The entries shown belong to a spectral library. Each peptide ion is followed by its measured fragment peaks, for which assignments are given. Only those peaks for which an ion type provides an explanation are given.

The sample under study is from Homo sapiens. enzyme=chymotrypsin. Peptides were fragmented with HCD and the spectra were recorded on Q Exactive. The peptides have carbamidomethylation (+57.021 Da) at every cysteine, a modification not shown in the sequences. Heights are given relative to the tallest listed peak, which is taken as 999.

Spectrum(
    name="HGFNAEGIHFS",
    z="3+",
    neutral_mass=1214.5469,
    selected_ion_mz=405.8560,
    masses=[120.081, 195.088, 308.171, 324.146, 342.156, 390.177, 455.243, 456.198, 499.240, 510.211, 527.236, 560.282, 671.315],
    heights=[695, 469, 770, 363, 565, 572, 180, 999, 239, 188, 814, 488, 238],
    ann=["F immonium", "b2", "GIH internal", "b3-H2O", "b3", "y3", "GIHF internal", "b4", "a5", "b5-NH3", "b5", "y5", "y6-H2O"]
)
Conf.: 99%